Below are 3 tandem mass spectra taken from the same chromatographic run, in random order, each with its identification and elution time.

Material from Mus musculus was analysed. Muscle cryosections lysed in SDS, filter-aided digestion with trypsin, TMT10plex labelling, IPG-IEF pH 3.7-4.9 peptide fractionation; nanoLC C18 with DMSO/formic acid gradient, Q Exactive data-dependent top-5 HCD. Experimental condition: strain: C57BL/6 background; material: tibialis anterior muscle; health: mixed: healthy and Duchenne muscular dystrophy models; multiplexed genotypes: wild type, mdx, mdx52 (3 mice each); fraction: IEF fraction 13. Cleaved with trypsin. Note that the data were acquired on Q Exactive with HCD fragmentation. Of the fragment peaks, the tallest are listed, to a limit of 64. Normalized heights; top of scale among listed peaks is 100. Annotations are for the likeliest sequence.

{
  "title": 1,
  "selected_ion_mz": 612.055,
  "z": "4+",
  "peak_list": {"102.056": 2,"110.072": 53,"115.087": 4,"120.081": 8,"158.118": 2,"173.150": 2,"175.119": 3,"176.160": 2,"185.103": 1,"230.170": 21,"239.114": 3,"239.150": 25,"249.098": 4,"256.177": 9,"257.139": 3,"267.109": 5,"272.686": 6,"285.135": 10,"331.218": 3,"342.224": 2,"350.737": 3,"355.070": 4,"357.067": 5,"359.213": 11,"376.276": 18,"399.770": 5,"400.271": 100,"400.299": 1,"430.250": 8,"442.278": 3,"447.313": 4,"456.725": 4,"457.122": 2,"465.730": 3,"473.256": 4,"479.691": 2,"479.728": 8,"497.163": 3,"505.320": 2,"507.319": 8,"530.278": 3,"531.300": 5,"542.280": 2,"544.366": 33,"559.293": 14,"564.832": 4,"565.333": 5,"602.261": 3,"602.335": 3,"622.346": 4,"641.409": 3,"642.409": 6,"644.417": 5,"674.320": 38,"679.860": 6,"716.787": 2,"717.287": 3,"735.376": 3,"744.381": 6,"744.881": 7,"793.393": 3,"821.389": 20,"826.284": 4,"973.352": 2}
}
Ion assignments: 376.276 -> y1 +K[+229.1629]; 447.313 -> y2 +A; 544.366 -> y3 +P; 272.686 -> y3(2+); 350.737 -> y4(2+) +R; 400.271 -> y5(2+) +V; 507.319 -> y7(2+) +VD; 564.832 -> y8(2+) +D; 622.346 -> y9(2+) +D; 679.860 -> y10(2+) +D; 744.381 -> y11(2+) +E; 542.280 -> y12(3+) +H; 359.213 -> b1 +[+229.1629]-E; 430.250 -> b2 +A; 559.293 -> b3 +E; 674.320 -> b4 +N[+0.9840]; 821.389 -> b5 +F; 479.728 -> b6(2+) +H; 716.787 -> b10(2+); 342.224 -> y4-NH3(2+); 735.376 -> y11-H2O(2+); 331.218 -> a1; 531.300 -> a3; 793.393 -> a5; 239.114 -> internal HE-CO; 249.098 -> internal HE-H2O; 256.177 -> internal VR; 257.139 -> internal FH-CO; 267.109 -> internal HE; 285.135 -> internal FH; 497.163 -> internal HEDD; 102.056 -> imm(E); 110.072 -> imm(H); 120.081 -> imm(F); 230.170 -> tag ion; 565.333 -> y8(2+) M+1; 717.287 -> b10(2+) M+1; 744.881 -> y11(2+) M+1
Ranking:
1. [+229.1629]-EAEN[+0.9840]FHEDDDVDVRPAK[+229.1629] [0.99]
RT (min): 32.5

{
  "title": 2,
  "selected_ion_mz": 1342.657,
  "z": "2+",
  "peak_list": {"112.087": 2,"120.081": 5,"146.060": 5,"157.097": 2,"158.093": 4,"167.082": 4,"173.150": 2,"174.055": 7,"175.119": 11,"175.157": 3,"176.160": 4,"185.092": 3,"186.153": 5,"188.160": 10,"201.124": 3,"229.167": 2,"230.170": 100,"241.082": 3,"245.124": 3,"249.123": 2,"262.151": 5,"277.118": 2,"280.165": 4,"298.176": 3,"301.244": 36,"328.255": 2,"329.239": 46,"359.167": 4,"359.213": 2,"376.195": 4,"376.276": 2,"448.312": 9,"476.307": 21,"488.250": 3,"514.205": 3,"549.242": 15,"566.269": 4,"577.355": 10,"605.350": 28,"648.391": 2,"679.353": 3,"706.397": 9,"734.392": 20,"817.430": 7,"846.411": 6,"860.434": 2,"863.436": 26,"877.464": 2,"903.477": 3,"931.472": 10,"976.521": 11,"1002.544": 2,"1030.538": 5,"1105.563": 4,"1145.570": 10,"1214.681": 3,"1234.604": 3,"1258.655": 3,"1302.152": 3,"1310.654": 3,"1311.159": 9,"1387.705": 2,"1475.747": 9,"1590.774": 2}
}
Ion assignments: 175.119 -> y1 +R; 262.151 -> y2 +S; 376.195 -> y3 +N; 566.269 -> y4 +W[+3.9949]; 679.353 -> y5 +L; 863.436 -> y7 +PS; 976.521 -> y8 +L; 1105.563 -> y9 +E; 1234.604 -> y10 +E; 1475.747 -> y12 +LQ; 1590.774 -> y13 +D; 329.239 -> b1 +[+229.1629]-V; 476.307 -> b2 +F; 605.350 -> b3 +E; 734.392 -> b4 +E; 158.093 -> y1-NH3; 245.124 -> y2-NH3; 359.167 -> y3-NH3; 549.242 -> y4-NH3; 846.411 -> y7-NH3; 817.430 -> b5-CH4SO; 931.472 -> b6-CH4SO; 1030.538 -> b7-CH4SO; 1145.570 -> b8-CH4SO; 1258.655 -> b9-CH4SO; 301.244 -> a1; 448.312 -> a2; 577.355 -> a3; 706.397 -> a4; 1310.654 -> p-CH4SO(2+); 157.097 -> internal PS-CO; 167.082 -> internal PS-H2O; 185.092 -> internal PS; 201.124 -> internal SL; 249.123 -> internal FE-CO; 277.118 -> internal FE; 280.165 -> internal LPS-H2O; 298.176 -> internal LPS; 488.250 -> internal PSLW[+3.9949]; 112.087 -> imm(R-NH3); 120.081 -> imm(F); 230.170 -> tag ion; 1311.159 -> p-CH4SO(2+) M+1
Ranking:
1. [+229.1629]-VFEEM[+15.9949]NVDLQEELPSLW[+3.9949]NSR [0.90]
RT (min): 58.0

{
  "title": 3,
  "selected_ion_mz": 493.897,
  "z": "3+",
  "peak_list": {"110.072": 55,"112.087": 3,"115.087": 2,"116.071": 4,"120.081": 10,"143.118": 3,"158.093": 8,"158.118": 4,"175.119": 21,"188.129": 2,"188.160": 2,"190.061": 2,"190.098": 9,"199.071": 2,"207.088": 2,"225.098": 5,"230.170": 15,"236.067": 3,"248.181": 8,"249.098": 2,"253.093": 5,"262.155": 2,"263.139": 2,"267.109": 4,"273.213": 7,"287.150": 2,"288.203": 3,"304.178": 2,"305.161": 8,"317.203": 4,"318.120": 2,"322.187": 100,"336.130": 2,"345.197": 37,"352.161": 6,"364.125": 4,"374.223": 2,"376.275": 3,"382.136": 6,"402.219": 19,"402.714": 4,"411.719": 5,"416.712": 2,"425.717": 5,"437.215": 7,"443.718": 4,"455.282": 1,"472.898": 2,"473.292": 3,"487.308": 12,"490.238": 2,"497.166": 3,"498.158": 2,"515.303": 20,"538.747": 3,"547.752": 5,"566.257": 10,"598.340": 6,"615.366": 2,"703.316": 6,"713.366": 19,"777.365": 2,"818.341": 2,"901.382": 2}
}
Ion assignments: 175.119 -> y1 +R; 322.187 -> y2 +F; 437.215 -> y3 +D; 566.257 -> y4 +E; 703.316 -> y5 +H; 352.161 -> y5(2+); 818.341 -> y6 +D; 345.197 -> b1 +[+229.1629]-N[+0.9840]; 402.219 -> b2 +G; 515.303 -> b3 +L; 777.365 -> b5 +M[+15.9949]D; 158.093 -> y1-NH3; 304.178 -> y2-H2O; 305.161 -> y2-NH3; 901.382 -> y7-CH4SO; 598.340 -> b4-CH4SO; 713.366 -> b5-CH4SO; 317.203 -> a1; 374.223 -> a2; 487.308 -> a3; 225.098 -> internal DH-CO; 249.098 -> internal HE-H2O; 253.093 -> internal DH; 267.109 -> internal HE; 364.125 -> internal DHE-H2O; 382.136 -> internal DHE; 497.166 -> internal DHED; 110.072 -> imm(H); 112.087 -> imm(R-NH3); 120.081 -> imm(F); 230.170 -> tag ion
Ranking:
1. [+229.1629]-N[+0.9840]GLM[+15.9949]DHEDFR [0.99]
RT (min): 26.2